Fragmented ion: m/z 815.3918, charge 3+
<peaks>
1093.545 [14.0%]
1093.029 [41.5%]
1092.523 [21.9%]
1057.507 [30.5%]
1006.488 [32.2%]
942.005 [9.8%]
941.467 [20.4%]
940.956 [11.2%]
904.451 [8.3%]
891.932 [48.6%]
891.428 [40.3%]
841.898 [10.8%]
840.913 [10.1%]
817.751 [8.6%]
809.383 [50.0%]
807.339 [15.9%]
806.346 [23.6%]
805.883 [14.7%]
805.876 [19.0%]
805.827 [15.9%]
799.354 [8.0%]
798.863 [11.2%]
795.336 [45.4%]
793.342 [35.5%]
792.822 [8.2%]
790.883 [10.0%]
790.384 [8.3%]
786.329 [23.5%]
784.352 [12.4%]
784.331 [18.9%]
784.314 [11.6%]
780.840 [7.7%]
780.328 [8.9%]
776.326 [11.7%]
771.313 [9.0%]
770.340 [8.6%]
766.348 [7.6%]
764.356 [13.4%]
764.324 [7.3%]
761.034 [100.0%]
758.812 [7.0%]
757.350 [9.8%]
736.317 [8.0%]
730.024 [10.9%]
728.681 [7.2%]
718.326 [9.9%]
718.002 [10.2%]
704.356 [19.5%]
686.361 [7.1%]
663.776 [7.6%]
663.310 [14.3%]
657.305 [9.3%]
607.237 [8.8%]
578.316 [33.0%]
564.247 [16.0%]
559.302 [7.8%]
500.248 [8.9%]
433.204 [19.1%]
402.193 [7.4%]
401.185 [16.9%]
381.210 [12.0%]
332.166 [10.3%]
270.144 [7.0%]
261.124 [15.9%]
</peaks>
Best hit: YPATMVTTGDHDDRVVPAHSFK - 0.99
Matched intensity: 52%
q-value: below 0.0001
Order not fixed by the main ion series: G9-D10, H11-D12, D13-R14, P17-H19, S20-K22
What each peak is:
m/z 381.210: y3
m/z 686.361: y6
m/z 578.316: y10++
m/z 704.356: y12++
m/z 790.384: y14++
m/z 840.913: y15++
m/z 891.428: y16++
m/z 940.956: y17++
m/z 1006.488: y18++
m/z 1092.523: y20++
m/z 761.034: y21+++
m/z 261.124: b2
m/z 332.166: b3
m/z 433.204: b4
m/z 564.247: b5
m/z 663.310: b6
m/z 764.356: b7
m/z 780.840: b14++
m/z 809.383: precursor-H2O+++
m/z 270.144: internal-PAT
m/z 401.185: internal-PATM
m/z 790.883: y14++ 13C
m/z 891.932: y16++ 13C
m/z 1093.029: y20++ 13C

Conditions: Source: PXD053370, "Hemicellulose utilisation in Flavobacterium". Species: Flavobacterium sp. F52. Experimental condition: material: whole cells; medium: minimal A medium with glucose. Proteins were cut into peptides with trypsin. Which instrument? Orbitrap Fusion.